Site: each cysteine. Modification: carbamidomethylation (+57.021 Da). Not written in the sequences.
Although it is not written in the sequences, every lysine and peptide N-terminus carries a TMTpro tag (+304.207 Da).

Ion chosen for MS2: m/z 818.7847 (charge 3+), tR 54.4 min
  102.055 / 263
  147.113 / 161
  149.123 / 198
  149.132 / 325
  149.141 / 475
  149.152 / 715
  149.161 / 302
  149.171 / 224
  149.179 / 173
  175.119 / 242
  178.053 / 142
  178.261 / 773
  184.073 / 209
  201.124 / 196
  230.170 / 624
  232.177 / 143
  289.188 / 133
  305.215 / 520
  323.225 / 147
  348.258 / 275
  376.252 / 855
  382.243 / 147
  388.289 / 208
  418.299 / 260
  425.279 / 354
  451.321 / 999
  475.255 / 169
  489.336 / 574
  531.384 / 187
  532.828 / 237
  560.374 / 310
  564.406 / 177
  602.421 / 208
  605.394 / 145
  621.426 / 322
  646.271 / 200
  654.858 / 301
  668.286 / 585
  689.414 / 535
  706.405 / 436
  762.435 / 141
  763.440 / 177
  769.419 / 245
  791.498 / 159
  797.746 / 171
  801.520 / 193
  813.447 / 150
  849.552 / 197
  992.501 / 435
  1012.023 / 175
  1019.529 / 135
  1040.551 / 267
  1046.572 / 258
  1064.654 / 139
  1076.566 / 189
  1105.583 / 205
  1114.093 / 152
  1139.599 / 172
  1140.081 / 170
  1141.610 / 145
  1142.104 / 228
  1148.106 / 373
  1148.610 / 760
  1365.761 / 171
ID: ALGSEGEAAATEVDLERK 90%
Mods: only the fixed ones; Molecular formula: C92[13C]14H178N24[15N]4O37; Calculated monoisotopic mass: 2453.3259 Da; Explained intensity: 23%; Cleavages seen: 6 of 17; Source protein: STE20-like serine/threonine-protein kinase (Slk, O54988); Location: 663-680; Protein's organism: Mus musculus; Precursor neutral mass: 2453.332 Da
Assignments: 451.321 y1; 849.552 y4; 425.279 y4^2; 376.252 b1; 489.336 b2; 762.435 b5; 1019.529 b8; 348.258 a1; 102.055 imm(E); 305.215 cleaved tag

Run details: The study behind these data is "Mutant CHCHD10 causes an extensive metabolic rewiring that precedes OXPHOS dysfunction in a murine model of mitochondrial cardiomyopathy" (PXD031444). This one is from Mus musculus. Recorded for this sample: material: heart. Digestion was done with trypsin. Acquisition: HCD on Orbitrap Fusion Lumos.